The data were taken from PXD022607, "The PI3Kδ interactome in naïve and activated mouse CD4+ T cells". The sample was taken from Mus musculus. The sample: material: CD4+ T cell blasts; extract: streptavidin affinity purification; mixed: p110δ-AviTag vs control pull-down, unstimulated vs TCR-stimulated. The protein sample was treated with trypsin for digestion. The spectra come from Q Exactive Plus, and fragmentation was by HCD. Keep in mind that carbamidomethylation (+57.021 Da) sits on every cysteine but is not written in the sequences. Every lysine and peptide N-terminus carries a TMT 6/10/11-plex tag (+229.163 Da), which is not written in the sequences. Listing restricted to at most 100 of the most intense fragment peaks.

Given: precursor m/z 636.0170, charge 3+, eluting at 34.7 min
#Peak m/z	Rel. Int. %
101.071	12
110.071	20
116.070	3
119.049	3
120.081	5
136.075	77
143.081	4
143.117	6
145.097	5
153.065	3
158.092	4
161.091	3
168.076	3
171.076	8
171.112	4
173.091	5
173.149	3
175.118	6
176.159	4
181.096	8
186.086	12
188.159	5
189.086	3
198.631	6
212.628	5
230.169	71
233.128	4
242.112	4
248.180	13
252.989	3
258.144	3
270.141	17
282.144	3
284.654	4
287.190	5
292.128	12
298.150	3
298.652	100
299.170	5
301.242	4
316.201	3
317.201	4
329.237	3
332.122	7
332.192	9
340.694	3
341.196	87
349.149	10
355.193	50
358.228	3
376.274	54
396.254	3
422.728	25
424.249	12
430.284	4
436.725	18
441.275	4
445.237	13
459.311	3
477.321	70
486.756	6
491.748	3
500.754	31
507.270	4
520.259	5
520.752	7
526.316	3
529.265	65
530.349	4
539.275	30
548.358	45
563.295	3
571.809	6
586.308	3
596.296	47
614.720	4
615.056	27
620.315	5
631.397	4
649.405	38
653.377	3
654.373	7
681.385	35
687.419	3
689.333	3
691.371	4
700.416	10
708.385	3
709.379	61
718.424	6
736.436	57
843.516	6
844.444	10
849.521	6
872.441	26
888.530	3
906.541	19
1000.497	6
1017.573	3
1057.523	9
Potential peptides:
1. GHDGLYQGLSTATK - 0.99
Mods: only the fixed ones
Precursor error: -3.7 ppm
Matched intensity: 76%
Cleavages seen: 13 of 13
Protein match: T-cell surface glycoprotein CD3 zeta chain (Cd247, P24161)
Position in protein: 137-150
Organism: Mus musculus
Ions assigned: b4²⁺ at 298.652, immonium Y at 136.075, whole tag at 230.169, y2 at 477.321, b8²⁺ at 529.265, b5 at 709.379, y5 at 736.436, y1 at 376.274, b5²⁺ at 355.193, b4 at 596.296, y3 at 548.358, y4 at 649.405, a5 at 681.385, b7²⁺ at 500.754, b3 at 539.275, b6 at 872.441, immonium H at 110.071, y7 at 906.541, b6²⁺ at 436.725, b3²⁺ at 270.141, immonium Q at 101.071, b2 at 424.249, int. YQ at 292.128, int. QG at 186.086, int. YQG at 349.149, a6 at 844.444, b8 at 1057.523, int. ST-H2O at 171.076, b8-NH3²⁺ at 520.752, int. GL-CO at 143.117, y6 at 849.521, b7 at 1000.497, y5-H2O at 718.424, b2²⁺ at 212.628, b10-H2O²⁺ at 620.315, b1 at 287.190, b8-H2O²⁺ at 520.259, int. QGL at 299.170, int. TA at 173.091, int. TA-CO at 145.097, y3-H2O at 530.349, int. GL at 171.112, b5-H2O at 691.371, y4-H2O at 631.397, int. QG-CO at 158.092, b7-H2O²⁺ at 491.748, a2 at 396.254, int. GLS at 258.144, int. ST at 189.086, y2-H2O at 459.311, y4-H2O²⁺ at 316.201, y8-NH3 at 1017.573, int. ST-CO at 161.091, y7-H2O at 888.530